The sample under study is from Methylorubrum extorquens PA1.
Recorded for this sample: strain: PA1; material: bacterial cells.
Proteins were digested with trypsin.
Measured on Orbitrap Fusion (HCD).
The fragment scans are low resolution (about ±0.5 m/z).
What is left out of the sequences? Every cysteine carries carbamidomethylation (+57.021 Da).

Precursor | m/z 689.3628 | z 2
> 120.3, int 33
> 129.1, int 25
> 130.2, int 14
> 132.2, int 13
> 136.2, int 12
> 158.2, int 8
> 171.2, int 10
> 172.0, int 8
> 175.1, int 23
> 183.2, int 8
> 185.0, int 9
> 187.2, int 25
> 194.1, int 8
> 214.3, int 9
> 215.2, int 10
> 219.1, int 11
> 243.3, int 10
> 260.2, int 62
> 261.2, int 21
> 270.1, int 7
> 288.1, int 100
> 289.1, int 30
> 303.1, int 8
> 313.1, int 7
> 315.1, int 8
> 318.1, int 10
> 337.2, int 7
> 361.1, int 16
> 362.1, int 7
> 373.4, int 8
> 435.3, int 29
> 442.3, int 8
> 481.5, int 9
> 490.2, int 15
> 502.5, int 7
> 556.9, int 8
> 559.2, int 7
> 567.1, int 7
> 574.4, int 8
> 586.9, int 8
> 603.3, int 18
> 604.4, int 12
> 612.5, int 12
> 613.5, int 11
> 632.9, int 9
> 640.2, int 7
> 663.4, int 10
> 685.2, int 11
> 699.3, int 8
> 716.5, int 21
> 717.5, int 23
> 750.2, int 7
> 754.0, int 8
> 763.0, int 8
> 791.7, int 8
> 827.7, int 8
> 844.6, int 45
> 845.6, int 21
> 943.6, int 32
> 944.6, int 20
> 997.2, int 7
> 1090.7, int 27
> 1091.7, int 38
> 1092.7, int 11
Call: TWFVQILEGER (near certain)
Theoretical neutral mass: 1376.7089 Da
Error: +1.6 ppm
Intensity explained: 47%
Residues whose order the peaks leave open: T1-W2, G9-E10
Peak labels:
* 120.3 = imm F
* 175.1 = y1
* 260.2 = a2
* 270.1 = b2-18
* 288.1 = b2
* 361.1 = y3
* 435.3 = b3
* 490.2 = y4
* 603.3 = y5
* 699.3 = y6-17
* 716.5 = y6
* 844.6 = y7
* 845.6 = y7+i
* 943.6 = y8
* 944.6 = y8+i
* 1090.7 = y9